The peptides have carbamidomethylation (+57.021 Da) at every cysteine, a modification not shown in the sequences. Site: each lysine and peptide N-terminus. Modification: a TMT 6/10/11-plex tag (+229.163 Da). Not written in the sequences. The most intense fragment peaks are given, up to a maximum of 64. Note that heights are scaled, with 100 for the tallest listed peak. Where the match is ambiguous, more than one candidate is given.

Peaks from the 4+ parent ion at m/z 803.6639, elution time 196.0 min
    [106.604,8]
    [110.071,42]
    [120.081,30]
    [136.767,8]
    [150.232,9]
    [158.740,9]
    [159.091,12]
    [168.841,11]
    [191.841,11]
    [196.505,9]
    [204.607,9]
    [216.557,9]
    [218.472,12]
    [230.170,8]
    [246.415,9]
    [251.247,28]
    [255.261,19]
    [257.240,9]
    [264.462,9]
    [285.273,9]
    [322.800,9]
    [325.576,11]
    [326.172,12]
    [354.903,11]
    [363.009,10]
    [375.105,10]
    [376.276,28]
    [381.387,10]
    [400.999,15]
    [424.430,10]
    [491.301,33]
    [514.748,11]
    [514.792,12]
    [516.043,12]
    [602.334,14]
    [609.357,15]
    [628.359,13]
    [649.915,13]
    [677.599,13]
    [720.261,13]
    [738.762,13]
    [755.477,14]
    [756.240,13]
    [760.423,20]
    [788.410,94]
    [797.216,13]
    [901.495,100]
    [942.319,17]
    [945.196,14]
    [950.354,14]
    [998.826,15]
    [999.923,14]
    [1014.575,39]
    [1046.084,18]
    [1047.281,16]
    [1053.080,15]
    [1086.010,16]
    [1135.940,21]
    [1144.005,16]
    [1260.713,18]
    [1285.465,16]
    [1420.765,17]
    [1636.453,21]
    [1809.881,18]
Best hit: SVEGWILFVTGVHEEAQEDDIHDK
Estimated confidence: 90%
Elemental formula: C138[13C]8H221N33[15N]2O46
Calculated monoisotopic mass: 3210.6239 Da
Mass error: +0.8 ppm
Explained intensity: 39%
Protein: RNA-binding protein 8A (MGAL_10B084074, A0A8B6DT66)
Protein's organism: Mytilus galloprovincialis
Residues the ladder does not order: S1-G4, F8-V9, T10-I21
Assigned peaks: 110.071 (Imm-H); 120.081 (Imm-F); 159.091 (Imm-W); 230.170 (tag ion); 376.276 (y1); 491.301 (y2); 602.334 (b4); 628.359 (y3); 788.410 (b5); 901.495 (b6); 1014.575 (b7); 1260.713 (b9)

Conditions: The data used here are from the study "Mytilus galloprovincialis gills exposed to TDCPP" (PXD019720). Sample origin: Mytilus galloprovincialis. The sample: run type: fraction series; material: gills; mixed conditions: control, solvent control (acetone) and TDCPP 10 µg/L at 7 and 28 days; extract: high pH reversed-phase peptide fraction; fraction: fraction 5. The peptides come from proteins digested with trypsin. Acquisition was done on LTQ Orbitrap Elite.